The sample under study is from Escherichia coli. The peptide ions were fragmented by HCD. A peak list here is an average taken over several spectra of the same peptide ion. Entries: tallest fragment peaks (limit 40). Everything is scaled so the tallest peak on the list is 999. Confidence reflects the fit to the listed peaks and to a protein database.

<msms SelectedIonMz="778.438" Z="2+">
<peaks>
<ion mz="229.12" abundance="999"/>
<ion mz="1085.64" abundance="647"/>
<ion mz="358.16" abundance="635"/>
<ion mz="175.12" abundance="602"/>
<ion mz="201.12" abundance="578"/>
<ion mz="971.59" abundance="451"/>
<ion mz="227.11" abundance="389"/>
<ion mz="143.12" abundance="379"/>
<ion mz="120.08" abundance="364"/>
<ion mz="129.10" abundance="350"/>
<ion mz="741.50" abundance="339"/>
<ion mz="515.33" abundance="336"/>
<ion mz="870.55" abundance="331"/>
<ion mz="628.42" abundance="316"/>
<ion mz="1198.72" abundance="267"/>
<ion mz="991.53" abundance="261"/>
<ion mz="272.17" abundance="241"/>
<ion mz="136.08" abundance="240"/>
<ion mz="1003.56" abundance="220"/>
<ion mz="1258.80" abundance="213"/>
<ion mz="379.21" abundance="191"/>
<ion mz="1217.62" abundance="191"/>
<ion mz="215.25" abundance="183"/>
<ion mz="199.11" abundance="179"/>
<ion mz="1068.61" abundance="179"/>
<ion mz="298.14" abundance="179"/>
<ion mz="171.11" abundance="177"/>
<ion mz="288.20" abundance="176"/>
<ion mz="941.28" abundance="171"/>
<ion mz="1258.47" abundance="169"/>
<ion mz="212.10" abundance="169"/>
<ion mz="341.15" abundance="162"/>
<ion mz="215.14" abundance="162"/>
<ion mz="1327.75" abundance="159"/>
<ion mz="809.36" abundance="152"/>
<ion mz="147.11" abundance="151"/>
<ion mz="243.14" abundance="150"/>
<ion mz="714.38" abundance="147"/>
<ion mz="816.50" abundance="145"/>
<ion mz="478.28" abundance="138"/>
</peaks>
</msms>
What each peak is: 175.12 [y1 +R]; 288.20 [y2 +L]; 515.33 [y4 +NL]; 628.42 [y5 +L]; 741.50 [y6 +L]; 870.55 [y7 +E]; 971.59 [y8 +T]; 1085.64 [y9 +N]; 1198.72 [y10 +L]; 1327.75 [y11 +E]; 229.12 [b2 +VE]; 358.16 [b3 +E]; 1068.61 [y9-NH3]; 201.12 [a2]; 215.14 [EL-CO internal]; 243.14 [EL internal]
Proposed sequence: VEELNTELLNLLR
How sure: confident
Modifications: none
Elemental formula: C68H118N18O23
Theoretical neutral mass: 1554.8617 Da
Bonds covered: 10 of 12
Protein match: Large ribosomal subunit protein uL29 (rpmC, P0A7M6)
Location: 11-23
Protein's organism: Escherichia coli
Order not shown by the fragments: V1-E2, N10-L11